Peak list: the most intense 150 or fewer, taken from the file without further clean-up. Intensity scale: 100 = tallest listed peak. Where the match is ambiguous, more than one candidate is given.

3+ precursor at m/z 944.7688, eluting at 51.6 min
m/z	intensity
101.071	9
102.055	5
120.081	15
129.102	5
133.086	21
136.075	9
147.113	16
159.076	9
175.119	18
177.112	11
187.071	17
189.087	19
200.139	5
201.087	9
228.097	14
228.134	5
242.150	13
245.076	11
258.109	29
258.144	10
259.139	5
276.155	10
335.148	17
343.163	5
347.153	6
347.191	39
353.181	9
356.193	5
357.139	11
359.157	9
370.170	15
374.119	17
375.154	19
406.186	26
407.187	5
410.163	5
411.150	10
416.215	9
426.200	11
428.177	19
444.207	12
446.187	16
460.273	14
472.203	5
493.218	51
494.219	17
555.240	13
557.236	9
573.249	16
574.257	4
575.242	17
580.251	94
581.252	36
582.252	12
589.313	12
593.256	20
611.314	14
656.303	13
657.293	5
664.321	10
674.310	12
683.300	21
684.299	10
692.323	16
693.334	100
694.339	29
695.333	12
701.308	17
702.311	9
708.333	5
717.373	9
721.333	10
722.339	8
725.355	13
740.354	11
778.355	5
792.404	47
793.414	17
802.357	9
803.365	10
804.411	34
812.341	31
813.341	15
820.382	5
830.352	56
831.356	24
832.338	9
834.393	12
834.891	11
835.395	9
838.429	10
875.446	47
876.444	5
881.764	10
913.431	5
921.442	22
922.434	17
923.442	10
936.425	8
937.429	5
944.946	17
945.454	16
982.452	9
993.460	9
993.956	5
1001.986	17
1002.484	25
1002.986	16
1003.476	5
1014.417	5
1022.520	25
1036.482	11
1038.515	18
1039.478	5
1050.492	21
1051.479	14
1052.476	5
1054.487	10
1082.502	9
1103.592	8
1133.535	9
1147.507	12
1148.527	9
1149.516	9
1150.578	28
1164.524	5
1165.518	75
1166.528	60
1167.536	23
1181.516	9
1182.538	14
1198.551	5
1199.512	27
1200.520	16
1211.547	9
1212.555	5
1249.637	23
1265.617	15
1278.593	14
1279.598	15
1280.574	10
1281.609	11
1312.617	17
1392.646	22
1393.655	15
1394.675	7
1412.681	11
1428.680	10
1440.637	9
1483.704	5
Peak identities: y1 +R at 175.119, y2 +C(cam) at 335.148, y3 +A at 406.186, y4 +S at 493.218, y5 +S at 580.251, y6 +I at 693.334, y7 +V at 792.404, y8 +E at 921.442, y9 +E at 1050.492, y10 +D at 1165.518, y11 +I at 1278.593, y12 +N at 1392.646, y18++ at 1001.986, b2 +TG at 159.076, b5 +DGL at 444.207, b6 +E at 573.249, b8 +GA at 701.308, b9 +E at 830.352, b11 +PS at 1014.417, b13 +GQ at 1199.512, b14 +L at 1312.617, b15 +Q at 1440.637, y10-H2O at 1147.507, y18-NH3++ at 993.460, b5-H2O at 426.200, b6-H2O at 555.240, b8-H2O at 683.300, b9-H2O at 812.341, b13-H2O at 1181.516, a5 at 416.215, a9 at 802.357, internal EG at 187.071, internal NI-CO at 200.139, internal AE at 201.087, internal NI at 228.134, internal QL at 242.150, internal DE at 245.076, internal EGA at 258.109, internal NID at 343.163, internal LQN at 356.193, internal PSGQ at 370.170, internal DEE at 374.119, internal NIDE at 472.203, internal PSGQLQ at 611.314, imm(Q) at 101.071, imm(E) at 102.055, y3 isotope at 407.187, y4 isotope at 494.219, b6 isotope at 574.257, y5 isotope at 581.252, y5 2nd isotope at 582.252, b8-H2O isotope at 684.299, y6 isotope at 694.339, b8 isotope at 702.311, y7 isotope at 793.414, a9 isotope at 803.365, b9-H2O isotope at 813.341, b9 isotope at 831.356, y18-NH3++ isotope at 993.956, y18++ isotope at 1002.484, y18++ 2nd isotope at 1002.986, y10 isotope at 1166.528, y10 2nd isotope at 1167.536, b13 isotope at 1200.520, y11 isotope at 1279.598, y12 isotope at 1393.655
Assignment: TGDGLEGAEPSGQLQNIDEEVISSAC(cam)R
Chance of being right: 0.99
Monoisotopic mass: 2831.2879 Da
Precursor error: -1.2 ppm
Explained intensity: 57%
Bond coverage: 20 of 26
Protein: DNA-binding protein RFX7 (RFX7, Q2KHR2)
Residues: 198-224
Organism: Homo sapiens

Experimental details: Biological source: Homo sapiens. Conditions of this sample: strain: HEK293T; medium: DMEM with 10% fetal calf serum and 2 mM glutamine; method: Q Exactive, HCD, label-free. Proteolytic enzyme: trypsin. The spectra were recorded with HCD fragmentation.